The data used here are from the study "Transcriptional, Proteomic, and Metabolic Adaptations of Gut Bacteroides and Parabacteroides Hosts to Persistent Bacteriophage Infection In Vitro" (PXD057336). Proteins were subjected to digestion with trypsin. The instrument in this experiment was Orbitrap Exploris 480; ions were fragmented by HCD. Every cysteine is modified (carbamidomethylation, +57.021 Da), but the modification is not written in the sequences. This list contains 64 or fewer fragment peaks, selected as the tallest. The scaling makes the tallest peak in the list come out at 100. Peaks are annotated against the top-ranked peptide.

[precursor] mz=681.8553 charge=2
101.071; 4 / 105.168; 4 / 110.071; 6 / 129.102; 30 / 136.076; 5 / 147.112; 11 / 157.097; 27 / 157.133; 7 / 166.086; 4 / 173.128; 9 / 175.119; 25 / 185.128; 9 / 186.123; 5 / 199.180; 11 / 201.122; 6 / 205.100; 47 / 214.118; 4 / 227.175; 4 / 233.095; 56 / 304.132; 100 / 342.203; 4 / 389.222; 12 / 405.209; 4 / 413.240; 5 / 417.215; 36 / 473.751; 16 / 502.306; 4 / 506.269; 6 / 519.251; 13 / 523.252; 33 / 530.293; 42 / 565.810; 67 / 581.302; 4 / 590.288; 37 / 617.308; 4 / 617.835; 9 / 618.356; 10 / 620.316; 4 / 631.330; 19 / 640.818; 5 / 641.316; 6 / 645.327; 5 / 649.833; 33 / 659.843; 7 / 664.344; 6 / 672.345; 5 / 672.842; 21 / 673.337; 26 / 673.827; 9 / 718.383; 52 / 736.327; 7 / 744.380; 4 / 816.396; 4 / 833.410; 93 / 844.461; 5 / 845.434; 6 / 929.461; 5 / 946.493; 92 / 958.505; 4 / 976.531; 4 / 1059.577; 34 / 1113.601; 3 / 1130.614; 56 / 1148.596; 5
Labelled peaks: y1 at 175.119, y3 at 405.209, y4 at 519.251, y5 at 590.288, y6 at 718.383, y7 at 833.410, y8 at 946.493, y8²⁺ at 473.751, y9 at 1059.577, y10 at 1130.614, y10²⁺ at 565.810, y11²⁺ at 631.330, b2 at 233.095, b3 at 304.132, b4 at 417.215, b6 at 645.327, b8 at 844.461, b9 at 958.505, y8-NH3 at 929.461, a2 at 205.100, a4 at 389.222, precursor-NH3²⁺ at 673.337, internal-AL-CO at 157.133, internal-AL at 185.128, internal-LL-CO at 199.180, internal-LL at 227.175, internal-LLD at 342.203, internal-ALLD at 413.240
Ranking: {"TMALLDKANTER": "confident"}
Modified residues: none; Theoretical neutral mass: 1361.6973 Da; Mass error: -0.9 ppm; Matched intensity: 70%; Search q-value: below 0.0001; Neutral mass: 1361.696 Da; Stretches of unproven order: T10-E11